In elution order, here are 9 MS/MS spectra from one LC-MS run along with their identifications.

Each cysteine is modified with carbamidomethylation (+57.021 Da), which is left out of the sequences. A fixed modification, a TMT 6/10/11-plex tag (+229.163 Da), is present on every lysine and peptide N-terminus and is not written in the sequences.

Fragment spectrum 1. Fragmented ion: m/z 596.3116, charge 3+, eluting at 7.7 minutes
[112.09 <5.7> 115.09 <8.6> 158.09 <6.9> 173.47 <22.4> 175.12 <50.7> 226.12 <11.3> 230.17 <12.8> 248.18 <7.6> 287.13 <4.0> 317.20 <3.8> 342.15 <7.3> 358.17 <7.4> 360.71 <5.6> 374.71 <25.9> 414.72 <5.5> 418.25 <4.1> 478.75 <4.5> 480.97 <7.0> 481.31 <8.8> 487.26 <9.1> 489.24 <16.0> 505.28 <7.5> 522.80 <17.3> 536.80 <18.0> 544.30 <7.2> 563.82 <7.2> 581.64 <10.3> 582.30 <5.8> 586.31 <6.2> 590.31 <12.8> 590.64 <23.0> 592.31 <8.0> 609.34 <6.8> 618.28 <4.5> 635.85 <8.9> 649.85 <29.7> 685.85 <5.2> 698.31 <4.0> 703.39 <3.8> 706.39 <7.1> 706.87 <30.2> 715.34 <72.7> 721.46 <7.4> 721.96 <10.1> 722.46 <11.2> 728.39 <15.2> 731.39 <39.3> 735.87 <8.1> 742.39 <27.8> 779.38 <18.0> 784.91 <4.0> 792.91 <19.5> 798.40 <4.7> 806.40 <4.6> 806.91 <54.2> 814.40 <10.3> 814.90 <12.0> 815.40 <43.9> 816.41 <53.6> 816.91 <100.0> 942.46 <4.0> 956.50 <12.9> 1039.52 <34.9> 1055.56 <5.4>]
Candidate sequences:
- STSSRPQVPENAER | 99%
Elemental formula: C70[13C]4H124N23[15N]O27 | Monoisotopic mass: 1785.9172 Da | Share of listed intensity explained: 56% | Cleavages seen: 13 of 13 | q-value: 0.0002
Explained peaks: 112.09 Imm-R-NH3, 158.09 y1-NH3, 175.12 y1, 226.12 internal PQ, 230.17 cleaved tag, 287.13 y2-NH3, 317.20 b1, 358.17 y6²⁺, 374.71 b5²⁺, 414.72 b6-NH3²⁺, 418.25 b2, 478.75 b7-NH3²⁺, 487.26 b7²⁺, 489.24 y4, 505.28 b3, 536.80 b8²⁺, 590.31 prec-H2O³⁺, 590.64 prec-NH3³⁺, 592.31 b4, 618.28 y5, 649.85 b10²⁺, 698.31 y6-NH3, 706.87 b11²⁺, 715.34 y6, 731.39 b5-NH3, 735.87 y13²⁺, 742.39 b12²⁺, 798.40 b13-NH3²⁺, 806.91 b13²⁺, 814.40 y7, 942.46 y8, 956.50 b7-NH3, 1039.52 y9

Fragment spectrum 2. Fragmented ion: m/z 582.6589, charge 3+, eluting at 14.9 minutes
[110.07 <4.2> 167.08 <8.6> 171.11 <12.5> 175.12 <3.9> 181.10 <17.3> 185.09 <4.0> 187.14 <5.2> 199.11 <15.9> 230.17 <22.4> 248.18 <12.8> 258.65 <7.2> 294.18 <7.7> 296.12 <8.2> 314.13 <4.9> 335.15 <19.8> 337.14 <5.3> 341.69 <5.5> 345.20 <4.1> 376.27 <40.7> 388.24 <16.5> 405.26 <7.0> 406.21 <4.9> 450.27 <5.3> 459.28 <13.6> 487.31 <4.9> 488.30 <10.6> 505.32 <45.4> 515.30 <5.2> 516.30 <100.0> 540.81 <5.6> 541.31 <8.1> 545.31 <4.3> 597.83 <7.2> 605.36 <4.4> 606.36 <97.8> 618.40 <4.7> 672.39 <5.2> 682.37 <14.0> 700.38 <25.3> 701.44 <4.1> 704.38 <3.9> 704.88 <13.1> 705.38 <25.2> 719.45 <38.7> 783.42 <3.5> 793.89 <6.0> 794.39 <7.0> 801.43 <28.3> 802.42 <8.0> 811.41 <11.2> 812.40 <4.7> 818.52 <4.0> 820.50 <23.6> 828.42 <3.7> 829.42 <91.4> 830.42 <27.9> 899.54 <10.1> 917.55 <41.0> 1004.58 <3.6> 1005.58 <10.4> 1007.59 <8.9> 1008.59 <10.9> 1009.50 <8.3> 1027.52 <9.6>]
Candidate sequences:
- SAQPSEPTLTEK | 99%
Elemental formula: C70[13C]8H130N16[15N]2O26 | Monoisotopic mass: 1744.9613 Da | Share of listed intensity explained: 73% | Cleavages seen: 9 of 11 | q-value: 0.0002
Explained peaks: 167.08 internal PS-H2O, 171.11 internal PT-CO, 181.10 internal PT-H2O, 185.09 internal PS, 199.11 internal PT, 230.17 cleaved tag, 296.12 internal PSE-H2O, 314.13 internal PSE, 376.27 y1, 388.24 b2, 450.27 y6-H2O²⁺, 459.28 y6²⁺, 487.31 y2-H2O, 488.30 a3, 505.32 y2, 516.30 b3, 606.36 y3, 672.39 a5, 682.37 b5-H2O, 700.38 b5, 701.44 y4-H2O, 719.45 y4, 801.43 a6, 811.41 b6-H2O, 820.50 y5, 829.42 b6, 899.54 y6-H2O, 917.55 y6, 1027.52 b8

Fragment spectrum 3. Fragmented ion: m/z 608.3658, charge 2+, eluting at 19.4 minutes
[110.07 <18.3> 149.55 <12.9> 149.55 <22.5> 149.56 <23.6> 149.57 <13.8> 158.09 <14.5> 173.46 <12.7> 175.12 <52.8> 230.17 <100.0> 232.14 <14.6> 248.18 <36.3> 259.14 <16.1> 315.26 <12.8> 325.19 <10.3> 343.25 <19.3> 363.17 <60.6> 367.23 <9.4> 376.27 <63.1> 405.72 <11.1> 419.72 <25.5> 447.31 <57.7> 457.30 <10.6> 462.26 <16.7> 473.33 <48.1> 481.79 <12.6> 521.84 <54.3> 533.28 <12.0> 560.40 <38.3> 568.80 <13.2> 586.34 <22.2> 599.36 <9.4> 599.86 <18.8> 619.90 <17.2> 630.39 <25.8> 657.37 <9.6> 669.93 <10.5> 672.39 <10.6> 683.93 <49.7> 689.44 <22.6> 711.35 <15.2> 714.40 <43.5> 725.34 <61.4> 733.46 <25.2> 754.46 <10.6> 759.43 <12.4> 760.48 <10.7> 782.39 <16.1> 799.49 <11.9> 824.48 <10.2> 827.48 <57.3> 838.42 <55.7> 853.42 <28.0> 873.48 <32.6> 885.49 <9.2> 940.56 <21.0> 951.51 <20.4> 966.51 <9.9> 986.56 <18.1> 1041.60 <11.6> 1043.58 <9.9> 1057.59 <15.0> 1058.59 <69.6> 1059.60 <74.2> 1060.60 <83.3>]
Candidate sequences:
- LNEAGLITR | 99%
Elemental formula: C50[13C]4H95N14[15N]O16 | Monoisotopic mass: 1214.7186 Da | Share of listed intensity explained: 29% | Cleavages seen: 8 of 8 | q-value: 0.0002
Explained peaks: 158.09 y1-NH3, 175.12 y1, 230.17 cleaved tag, 259.14 y2-NH3, 315.26 a1, 343.25 b1, 457.30 b2, 586.34 b3, 599.36 prec-H2O²⁺, 599.86 prec-NH3²⁺, 630.39 y6, 657.37 b4, 714.40 b5, 759.43 y7, 799.49 a6, 827.48 b6, 873.48 y8, 940.56 b7, 1041.60 b8

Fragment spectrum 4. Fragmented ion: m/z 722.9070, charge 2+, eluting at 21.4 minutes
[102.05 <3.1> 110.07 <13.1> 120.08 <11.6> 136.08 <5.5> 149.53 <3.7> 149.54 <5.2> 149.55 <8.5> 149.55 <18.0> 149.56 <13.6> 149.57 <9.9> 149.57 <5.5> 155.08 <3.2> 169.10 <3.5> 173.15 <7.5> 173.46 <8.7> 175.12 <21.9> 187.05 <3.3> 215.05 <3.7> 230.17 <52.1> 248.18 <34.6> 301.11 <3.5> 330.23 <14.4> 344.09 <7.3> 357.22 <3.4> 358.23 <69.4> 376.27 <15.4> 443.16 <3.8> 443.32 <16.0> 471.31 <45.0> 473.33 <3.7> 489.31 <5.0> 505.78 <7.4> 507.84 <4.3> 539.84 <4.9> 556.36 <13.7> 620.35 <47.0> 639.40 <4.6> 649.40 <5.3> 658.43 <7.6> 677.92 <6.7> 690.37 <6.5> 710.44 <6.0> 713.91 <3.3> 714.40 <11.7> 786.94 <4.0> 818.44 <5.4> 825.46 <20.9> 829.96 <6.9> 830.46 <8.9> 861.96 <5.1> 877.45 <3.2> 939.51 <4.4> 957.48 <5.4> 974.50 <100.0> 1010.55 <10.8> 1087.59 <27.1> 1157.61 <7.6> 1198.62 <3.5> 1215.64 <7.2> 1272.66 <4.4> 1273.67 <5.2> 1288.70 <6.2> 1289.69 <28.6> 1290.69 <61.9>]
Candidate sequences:
- QIPAADNAFIR | 99%
Elemental formula: C62[13C]4H106N17[15N]O18 | Monoisotopic mass: 1443.8037 Da | Share of listed intensity explained: 56% | Cleavages seen: 10 of 10 | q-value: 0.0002
Explained peaks: 120.08 Imm-F, 169.10 internal PA, 175.12 y1, 230.17 cleaved tag, 301.11 internal ADN, 330.23 a1, 358.23 b1, 443.32 a2, 471.31 b2, 620.35 y5, 639.40 b4, 710.44 b5, 713.91 prec-H2O²⁺, 714.40 prec-NH3²⁺, 825.46 b6, 877.45 y8, 939.51 b7, 957.48 y9-NH3, 974.50 y9, 1010.55 b8, 1087.59 y10, 1157.61 b9

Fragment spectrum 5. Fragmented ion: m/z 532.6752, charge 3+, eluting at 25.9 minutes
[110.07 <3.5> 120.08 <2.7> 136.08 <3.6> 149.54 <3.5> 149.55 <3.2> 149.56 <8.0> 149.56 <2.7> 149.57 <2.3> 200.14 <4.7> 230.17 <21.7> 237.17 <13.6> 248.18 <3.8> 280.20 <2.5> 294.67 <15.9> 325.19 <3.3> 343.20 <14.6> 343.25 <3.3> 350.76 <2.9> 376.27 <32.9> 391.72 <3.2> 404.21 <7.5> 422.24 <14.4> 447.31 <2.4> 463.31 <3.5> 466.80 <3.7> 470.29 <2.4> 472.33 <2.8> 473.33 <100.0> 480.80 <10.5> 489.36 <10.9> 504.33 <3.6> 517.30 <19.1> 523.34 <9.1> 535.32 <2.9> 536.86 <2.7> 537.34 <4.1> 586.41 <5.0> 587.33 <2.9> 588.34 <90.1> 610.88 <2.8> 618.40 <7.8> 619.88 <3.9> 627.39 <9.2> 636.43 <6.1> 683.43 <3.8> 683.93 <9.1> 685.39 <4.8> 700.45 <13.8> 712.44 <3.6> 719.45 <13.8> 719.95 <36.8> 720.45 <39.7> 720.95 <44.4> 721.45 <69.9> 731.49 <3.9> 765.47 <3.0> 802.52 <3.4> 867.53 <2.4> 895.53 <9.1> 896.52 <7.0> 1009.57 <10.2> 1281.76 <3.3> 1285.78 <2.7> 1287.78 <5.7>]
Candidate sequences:
- IKMELFK | 90%
Elemental formula: C67[13C]12H133N12[15N]3O16S | Monoisotopic mass: 1595.0089 Da | Share of listed intensity explained: 15% | Cleavages seen: 6 of 6 | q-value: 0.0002
Explained peaks: 120.08 Imm-F, 230.17 cleaved tag, 343.25 b1, 350.76 b2²⁺, 376.27 y1, 480.80 b4²⁺, 523.34 y2, 537.34 b5²⁺, 610.88 b6²⁺, 627.39 y6²⁺, 636.43 y3, 765.47 y4, 896.52 y5

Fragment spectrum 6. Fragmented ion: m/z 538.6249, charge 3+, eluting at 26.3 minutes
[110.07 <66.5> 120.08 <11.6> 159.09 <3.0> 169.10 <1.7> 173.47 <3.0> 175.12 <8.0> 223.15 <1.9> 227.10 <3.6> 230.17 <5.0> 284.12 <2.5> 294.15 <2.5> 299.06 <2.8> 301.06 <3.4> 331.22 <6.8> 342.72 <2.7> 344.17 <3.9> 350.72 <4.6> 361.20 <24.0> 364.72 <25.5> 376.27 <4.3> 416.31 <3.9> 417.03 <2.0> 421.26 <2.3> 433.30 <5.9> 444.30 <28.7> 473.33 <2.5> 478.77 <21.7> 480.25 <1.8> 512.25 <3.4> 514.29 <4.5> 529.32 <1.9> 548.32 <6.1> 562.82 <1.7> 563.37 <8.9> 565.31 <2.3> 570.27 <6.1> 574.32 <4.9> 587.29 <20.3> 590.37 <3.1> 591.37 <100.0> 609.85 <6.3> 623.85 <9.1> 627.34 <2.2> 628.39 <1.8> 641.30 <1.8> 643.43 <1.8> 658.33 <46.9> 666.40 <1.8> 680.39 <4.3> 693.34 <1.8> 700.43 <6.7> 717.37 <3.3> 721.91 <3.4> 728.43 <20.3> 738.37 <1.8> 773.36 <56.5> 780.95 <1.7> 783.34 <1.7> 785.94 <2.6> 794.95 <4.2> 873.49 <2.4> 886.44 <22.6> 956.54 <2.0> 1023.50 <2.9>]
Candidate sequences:
- TIFHIDAPEWR | 99%
Elemental formula: C73[13C]4H113N18[15N]O19 | Monoisotopic mass: 1612.8565 Da | Share of listed intensity explained: 84% | Cleavages seen: 10 of 10 | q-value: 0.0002
Explained peaks: 110.07 Imm-H, 120.08 Imm-F, 159.09 Imm-W, 169.10 internal AP, 175.12 y1, 227.10 internal PE, 230.17 cleaved tag, 284.12 internal DAP, 294.15 y4²⁺, 331.22 b1, 344.17 y2-NH3, 361.20 y2, 364.72 b4²⁺, 416.31 a2, 421.26 b5²⁺, 444.30 b2, 478.77 b6²⁺, 512.25 y8²⁺, 514.29 b7²⁺, 562.82 b8²⁺, 563.37 a3, 570.27 y4-NH3, 587.29 y4, 591.37 b3, 627.34 b9²⁺, 641.30 y5-NH3, 658.33 y5, 700.43 a4, 728.43 b4, 773.36 y6, 886.44 y7, 956.54 b6, 1023.50 y8

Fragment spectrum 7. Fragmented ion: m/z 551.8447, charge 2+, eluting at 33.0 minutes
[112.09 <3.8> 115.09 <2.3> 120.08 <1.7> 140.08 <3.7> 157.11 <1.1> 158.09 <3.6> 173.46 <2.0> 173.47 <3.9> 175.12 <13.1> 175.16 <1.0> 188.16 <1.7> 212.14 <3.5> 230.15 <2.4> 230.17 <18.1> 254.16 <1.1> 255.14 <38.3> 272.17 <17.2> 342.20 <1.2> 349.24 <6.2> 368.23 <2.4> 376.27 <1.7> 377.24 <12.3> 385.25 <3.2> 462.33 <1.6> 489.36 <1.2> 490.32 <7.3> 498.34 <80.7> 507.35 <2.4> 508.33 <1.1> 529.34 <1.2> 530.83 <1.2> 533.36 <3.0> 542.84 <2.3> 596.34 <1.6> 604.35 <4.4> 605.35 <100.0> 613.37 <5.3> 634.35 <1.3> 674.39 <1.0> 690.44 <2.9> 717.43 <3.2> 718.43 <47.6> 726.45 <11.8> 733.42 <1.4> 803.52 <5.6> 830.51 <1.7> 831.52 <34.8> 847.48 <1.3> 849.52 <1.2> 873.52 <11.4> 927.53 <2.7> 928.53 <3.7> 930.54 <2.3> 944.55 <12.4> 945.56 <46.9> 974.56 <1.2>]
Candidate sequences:
- FLDLLPR | 99%
Elemental formula: C50[13C]4H88N11[15N]O12 | Monoisotopic mass: 1101.6749 Da | Share of listed intensity explained: 77% | Cleavages seen: 6 of 6 | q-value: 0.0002
Explained peaks: 112.09 Imm-R-NH3, 120.08 Imm-F, 157.11 y1-H2O, 158.09 y1-NH3, 175.12 y1, 230.17 cleaved tag, 254.16 y2-H2O, 255.14 y2-NH3, 272.17 y2, 342.20 internal LDL, 349.24 a1, 368.23 y3-NH3, 377.24 b1, 385.25 y3, 462.33 a2, 490.32 b2, 498.34 y4, 542.84 prec-H2O²⁺, 596.34 y5-NH3, 605.35 b3, 613.37 y5, 690.44 a4, 718.43 b4, 726.45 y6, 803.52 a5, 831.52 b5

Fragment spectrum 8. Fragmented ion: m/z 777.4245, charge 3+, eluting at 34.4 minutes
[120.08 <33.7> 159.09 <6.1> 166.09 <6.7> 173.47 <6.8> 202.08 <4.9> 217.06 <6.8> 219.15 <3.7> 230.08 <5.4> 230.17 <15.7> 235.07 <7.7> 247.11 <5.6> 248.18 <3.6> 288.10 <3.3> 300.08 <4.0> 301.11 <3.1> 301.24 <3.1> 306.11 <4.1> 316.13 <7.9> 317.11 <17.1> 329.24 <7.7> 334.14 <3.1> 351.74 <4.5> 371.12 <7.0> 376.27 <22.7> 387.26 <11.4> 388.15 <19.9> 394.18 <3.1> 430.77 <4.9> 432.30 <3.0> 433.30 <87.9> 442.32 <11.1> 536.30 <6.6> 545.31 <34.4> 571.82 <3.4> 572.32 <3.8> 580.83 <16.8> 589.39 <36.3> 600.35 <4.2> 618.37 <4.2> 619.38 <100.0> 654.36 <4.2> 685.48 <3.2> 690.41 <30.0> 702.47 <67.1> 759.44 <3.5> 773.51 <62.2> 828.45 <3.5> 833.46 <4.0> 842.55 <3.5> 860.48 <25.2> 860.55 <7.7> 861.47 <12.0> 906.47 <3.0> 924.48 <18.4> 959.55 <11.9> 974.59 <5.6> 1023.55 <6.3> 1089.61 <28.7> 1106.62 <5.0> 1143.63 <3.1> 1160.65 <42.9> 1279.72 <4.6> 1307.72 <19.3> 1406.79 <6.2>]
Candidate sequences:
- VLFIASNDAFVM(+15.99)SAWGK | 99%
Elemental formula: C103[13C]8H170N22[15N]2O28S | Monoisotopic mass: 2329.2546 Da | Share of listed intensity explained: 82% | Cleavages seen: 15 of 16 | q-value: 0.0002
Explained peaks: 120.08 Imm-F, 159.09 Imm-W, 202.08 internal SN, 217.06 internal M(+15.99)S-H2O, 230.08 internal ND, 230.17 cleaved tag, 235.07 internal M(+15.99)S, 247.11 internal VM(+15.99), 288.10 internal M(+15.99)SA-H2O, 301.11 internal NDA, 301.24 a1, 306.11 internal M(+15.99)SA, 317.11 internal SND, 329.24 b1, 334.14 internal DAF, 376.27 y1, 388.15 internal ASND, 394.18 internal FVM(+15.99), 433.30 y2, 442.32 b2, 589.39 b3, 619.38 y3, 690.41 y4, 702.47 b4, 759.44 y5-H2O, 773.51 b5, 860.48 y6-CH4SO, 860.55 b6, 906.47 y6-H2O, 924.48 y6, 959.55 y7-CH4SO, 974.59 b7, 1023.55 y7, 1089.61 b8, 1106.62 y8-CH4SO, 1143.63 b9-NH3, 1160.65 b9, 1279.72 a10, 1307.72 b10, 1406.79 b11

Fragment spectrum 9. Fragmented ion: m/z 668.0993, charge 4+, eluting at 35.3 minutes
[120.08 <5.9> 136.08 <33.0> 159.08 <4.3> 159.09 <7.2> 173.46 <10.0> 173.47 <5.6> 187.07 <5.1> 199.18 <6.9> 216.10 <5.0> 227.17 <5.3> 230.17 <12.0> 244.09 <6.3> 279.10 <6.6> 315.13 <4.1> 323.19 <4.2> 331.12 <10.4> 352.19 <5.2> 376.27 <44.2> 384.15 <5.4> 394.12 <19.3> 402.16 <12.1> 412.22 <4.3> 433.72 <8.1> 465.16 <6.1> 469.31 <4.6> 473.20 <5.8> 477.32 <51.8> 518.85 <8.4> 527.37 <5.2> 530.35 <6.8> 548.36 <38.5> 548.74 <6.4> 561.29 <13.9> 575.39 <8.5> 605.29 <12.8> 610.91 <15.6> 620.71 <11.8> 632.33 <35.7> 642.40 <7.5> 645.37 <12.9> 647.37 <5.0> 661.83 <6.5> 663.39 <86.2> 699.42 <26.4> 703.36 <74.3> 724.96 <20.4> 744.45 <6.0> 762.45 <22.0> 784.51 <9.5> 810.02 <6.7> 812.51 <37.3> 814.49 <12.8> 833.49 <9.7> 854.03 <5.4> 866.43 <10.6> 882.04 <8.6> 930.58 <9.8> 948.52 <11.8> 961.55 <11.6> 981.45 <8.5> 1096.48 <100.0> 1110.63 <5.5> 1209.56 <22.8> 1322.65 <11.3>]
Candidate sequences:
- EMAAAYDDILIASQDAVDATK | 99%
Elemental formula: C110[13C]8H191N25[15N]2O40S | Monoisotopic mass: 2668.3671 Da | Share of listed intensity explained: 70% | Cleavages seen: 15 of 20 | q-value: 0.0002
Explained peaks: 136.08 Imm-Y, 159.08 internal AS, 187.07 internal DA, 199.18 internal IL-CO, 216.10 internal SQ, 227.17 internal IL, 230.17 cleaved tag, 244.09 internal QD, 279.10 internal YD, 315.13 internal QDA, 323.19 y4-H2O²⁺, 331.12 internal SQD, 376.27 y1, 394.12 internal YDD, 402.16 internal ASQD, 465.16 internal AYDD, 477.32 y2, 530.35 y3-H2O, 548.36 y3, 561.29 b3, 632.33 b4, 645.37 y4-H2O, 663.39 y4, 703.36 b5, 744.45 y5-H2O, 762.45 y5, 833.49 y6, 866.43 b6, 948.52 y7, 981.45 b7, 1096.48 b8, 1209.56 b9, 1322.65 b10

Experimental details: The sample was sourced from Thermochaetoides thermophila. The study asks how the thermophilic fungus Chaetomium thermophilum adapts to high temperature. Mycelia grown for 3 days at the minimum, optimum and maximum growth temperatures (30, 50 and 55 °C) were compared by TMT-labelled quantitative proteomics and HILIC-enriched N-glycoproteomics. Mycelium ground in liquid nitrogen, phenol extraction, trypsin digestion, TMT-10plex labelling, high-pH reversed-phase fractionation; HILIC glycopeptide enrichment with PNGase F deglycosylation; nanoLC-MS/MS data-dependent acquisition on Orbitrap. Conditions of this sample: strain: CGMCC 3.17990; material: mycelium; medium: CCM medium; time: 3 days growth; temperature: 30, 50 and 55 °C mixed in one TMT set; fraction: 9. Protease: trypsin. MS instrument: Q Exactive Plus | fragmentation: HCD.